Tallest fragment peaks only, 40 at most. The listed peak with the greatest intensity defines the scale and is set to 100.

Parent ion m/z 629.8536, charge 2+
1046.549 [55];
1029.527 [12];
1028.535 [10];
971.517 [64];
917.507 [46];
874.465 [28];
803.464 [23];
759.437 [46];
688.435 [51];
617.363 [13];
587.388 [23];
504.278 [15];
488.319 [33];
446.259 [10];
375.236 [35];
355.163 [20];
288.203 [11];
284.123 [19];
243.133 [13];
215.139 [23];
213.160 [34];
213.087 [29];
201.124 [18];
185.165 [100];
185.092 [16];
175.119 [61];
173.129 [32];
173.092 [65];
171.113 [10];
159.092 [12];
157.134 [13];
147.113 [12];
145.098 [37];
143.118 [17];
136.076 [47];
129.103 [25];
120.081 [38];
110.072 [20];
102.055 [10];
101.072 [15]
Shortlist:
1) VLENDTVLSIR [high, 99%]
Formula: C54H95N15O19
Monoisotopic mass: 1257.6929 Da
Precursor error: -0.2 ppm
Bond coverage: 9 of 10
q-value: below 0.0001
Source protein: Uncharacterized protein (NCU02742, Q7SGA8)
Residues: 85-95
Species: Neurospora crassa
Precursor neutral mass: 1257.693 Da
Order not shown by the fragments: V1-L2
Fragment assignments:
mz,ion
102.055,imm(E)
173.129,internal-TV-CO
175.119,y1
185.165,a2
201.124,internal-TV
213.160,b2
215.139,internal-LE-CO
243.133,internal-LE
288.203,y2
375.236,y3
488.319,y4
587.388,y5
688.435,y6
803.464,y7
917.507,y8
1028.535,y9-H2O
1029.527,y9-NH3
1046.549,y9

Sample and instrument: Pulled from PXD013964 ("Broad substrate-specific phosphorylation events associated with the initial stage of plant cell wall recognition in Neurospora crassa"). The sample material stems from Neurospora crassa. Recorded for this sample: strain: FGSC 2489; genotype: wild type; medium: Vogel's salts, pre-grown on 2% sucrose; treatment: D-galacturonic acid + L-rhamnose; dose: 1 mM each; time: 2 minute. Cleavage enzyme: trypsin. Spectra from Q Exactive.